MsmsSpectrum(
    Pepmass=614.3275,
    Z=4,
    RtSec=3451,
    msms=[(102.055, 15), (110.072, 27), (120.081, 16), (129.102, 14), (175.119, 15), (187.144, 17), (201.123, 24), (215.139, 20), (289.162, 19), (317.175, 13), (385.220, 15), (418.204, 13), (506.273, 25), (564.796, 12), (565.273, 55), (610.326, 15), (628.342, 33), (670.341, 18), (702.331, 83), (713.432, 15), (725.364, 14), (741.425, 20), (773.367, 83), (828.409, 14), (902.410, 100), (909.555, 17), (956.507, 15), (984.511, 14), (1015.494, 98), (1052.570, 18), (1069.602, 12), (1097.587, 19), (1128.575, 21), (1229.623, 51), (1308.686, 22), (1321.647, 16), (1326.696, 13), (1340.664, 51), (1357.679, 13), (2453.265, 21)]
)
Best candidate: RVEKDLNELQTLIEAHFENR [strong, 90%]
PTMs: none | Formula: C106H172N32O35 | Calculated monoisotopic mass: 2453.2663 Da | Intensity explained: 83% | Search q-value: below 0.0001 | From protein: Troponin T, cardiac muscle (Tnnt2, P50752) | Residues: 107-126
Ions assigned: y1 175.119 | y2 289.162 | y3 418.204 | y4 565.273 | y5 702.331 | y6 773.367 | y7 902.410 | y8 1015.494 | y9 1128.575 | y9++ 564.796 | y10 1229.623 | y11 1357.679 | b3 385.220 | b5 628.342 | b6 741.425 | b8 984.511 | b9 1097.587 | b11 1326.696 | y11-NH3 1340.664 | y11-H2O++ 670.341 | b2-NH3++ 120.081 | b5-H2O 610.326 | b11-H2O 1308.686 | a6 713.432 | a9 1069.602 | int(TL-CO) 187.144 | int(TL) 215.139 | E immonium 102.055 | H immonium 110.072

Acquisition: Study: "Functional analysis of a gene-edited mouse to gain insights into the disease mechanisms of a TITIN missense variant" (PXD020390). Organism: Mus musculus. Recorded for this sample: material: heart. Protein digestion was performed with trypsin. What were the spectra measured on? Q Exactive.